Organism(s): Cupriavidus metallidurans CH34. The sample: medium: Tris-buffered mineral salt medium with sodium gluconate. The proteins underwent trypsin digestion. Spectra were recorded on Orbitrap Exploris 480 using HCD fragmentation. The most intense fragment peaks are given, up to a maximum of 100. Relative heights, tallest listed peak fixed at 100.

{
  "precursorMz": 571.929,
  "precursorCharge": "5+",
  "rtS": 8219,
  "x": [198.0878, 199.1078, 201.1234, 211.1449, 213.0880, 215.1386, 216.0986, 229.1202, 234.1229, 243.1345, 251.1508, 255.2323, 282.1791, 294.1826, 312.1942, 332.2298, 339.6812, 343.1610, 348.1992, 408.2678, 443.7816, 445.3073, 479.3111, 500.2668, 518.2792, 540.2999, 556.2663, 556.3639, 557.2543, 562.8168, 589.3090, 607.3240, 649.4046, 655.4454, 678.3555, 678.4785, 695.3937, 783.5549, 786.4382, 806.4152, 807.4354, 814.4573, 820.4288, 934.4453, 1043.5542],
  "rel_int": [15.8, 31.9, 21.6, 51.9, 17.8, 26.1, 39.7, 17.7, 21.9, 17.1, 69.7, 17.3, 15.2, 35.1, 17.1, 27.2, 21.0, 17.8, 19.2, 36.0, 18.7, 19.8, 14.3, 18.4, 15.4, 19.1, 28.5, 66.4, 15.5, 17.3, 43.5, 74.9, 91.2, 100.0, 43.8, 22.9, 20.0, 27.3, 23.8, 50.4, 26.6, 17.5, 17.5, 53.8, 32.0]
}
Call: IHPTSAAQPTLLDNVWSQLKPLLK[+57.0215]K
Certainty: 0.35
Runners-up: none of these (confidence 0.65)
Ions assigned:
198.0878	SQ-H2O internal
199.1078	PT internal
201.1234	LD-CO internal
211.1449	PL internal
215.1386	TL internal
216.0986	SQ internal
229.1202	LD internal
251.1508	b2
294.1826	PTL-H2O internal
312.1942	PTL internal
332.2298	y2
339.6812	b7++
343.1610	LDN internal
348.1992	b3
445.3073	y3
518.2792	b5-H2O
540.2999	PTLLD internal
556.3639	y9++
589.3090	b6-H2O
607.3240	b6
649.4046	y10++
655.4454	y5
678.3555	b7
783.5549	y6
806.4152	b8